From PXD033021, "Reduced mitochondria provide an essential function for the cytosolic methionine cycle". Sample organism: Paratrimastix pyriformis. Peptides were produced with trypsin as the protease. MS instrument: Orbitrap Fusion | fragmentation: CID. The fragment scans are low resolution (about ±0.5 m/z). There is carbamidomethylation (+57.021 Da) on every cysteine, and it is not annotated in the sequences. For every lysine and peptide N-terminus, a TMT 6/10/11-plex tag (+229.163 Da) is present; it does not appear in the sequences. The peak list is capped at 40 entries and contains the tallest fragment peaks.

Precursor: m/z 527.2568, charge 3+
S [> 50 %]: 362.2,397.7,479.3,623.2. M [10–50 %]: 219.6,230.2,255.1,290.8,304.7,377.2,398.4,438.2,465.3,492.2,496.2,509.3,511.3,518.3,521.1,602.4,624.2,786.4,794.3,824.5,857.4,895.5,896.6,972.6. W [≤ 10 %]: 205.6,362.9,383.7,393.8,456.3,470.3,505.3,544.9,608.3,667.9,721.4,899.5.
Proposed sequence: AHAVDAYMDMAR (99%)
Molecular formula: C64[13C]4H107N18[15N]O20S2 | Error: -0.0 ppm | Share of listed intensity explained: 74% | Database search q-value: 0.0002 | Protein: AP-4 complex subunit epsilon (PAPYR_6593, A0ABQ8ULY5) | Residues: 594-605 | Neutral mass: 1578.749 Da
Marked peaks: b2++ = 219.6; b3++ = 255.1; b4++ = 304.7; b5++ = 362.2; y3 = 377.2; y6++ = 393.8; b6++ = 397.7; b2 = 438.2; b7-H2O++ = 470.3; b7++ = 479.3; y4 = 492.2; b3 = 509.3; b8++ = 544.9; b9++ = 602.4; b4 = 608.3; y5 = 623.2; y5 13C = 624.2; b10++ = 667.9; y6 = 786.4; b6 = 794.3; y7 = 857.4; y8 = 972.6